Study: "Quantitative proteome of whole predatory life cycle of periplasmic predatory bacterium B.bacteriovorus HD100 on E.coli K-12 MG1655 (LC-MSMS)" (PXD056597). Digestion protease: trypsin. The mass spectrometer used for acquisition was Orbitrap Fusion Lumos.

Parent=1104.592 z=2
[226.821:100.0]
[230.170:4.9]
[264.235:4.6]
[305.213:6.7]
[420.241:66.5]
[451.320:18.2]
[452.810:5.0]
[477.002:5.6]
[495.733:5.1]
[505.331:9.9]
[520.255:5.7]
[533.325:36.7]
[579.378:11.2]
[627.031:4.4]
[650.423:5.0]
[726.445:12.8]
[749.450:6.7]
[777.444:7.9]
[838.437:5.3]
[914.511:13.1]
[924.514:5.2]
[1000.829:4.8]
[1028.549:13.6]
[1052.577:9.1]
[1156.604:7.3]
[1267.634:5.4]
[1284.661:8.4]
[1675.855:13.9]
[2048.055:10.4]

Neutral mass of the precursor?
With 1.00728 as the proton mass, (m/z − 1.00728) × 2 = 2207.169 Da.

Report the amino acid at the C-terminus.
That is lysine (K).

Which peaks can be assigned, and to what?
y1 = 451.320 | y2 = 579.378 | y3 = 726.445 | y5 = 914.511 | y6 = 1028.549 | y7 = 1156.604 | y8 = 1284.661 | y11 = 1675.855 | y11++ = 838.437 | b1 = 420.241 | b2 = 533.325 | b4 = 777.444 | b5 = 924.514 | b6 = 1052.577 | y8-NH3 = 1267.634 | a2 = 505.331 | a4 = 749.450 | int PFFQ = 520.255 | whole tag = 305.213

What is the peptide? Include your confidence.
(+304.21)-DIPFFQQNGMFQK(+304.21) [firm]

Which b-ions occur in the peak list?
b1, b2, b4, b5 and b6.

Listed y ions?
y1, y2, y3, y5, y6, y7, y8 and y11.

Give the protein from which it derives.
Uncharacterized protein (Bd2456, Q6MKE2), residues 125 to 137.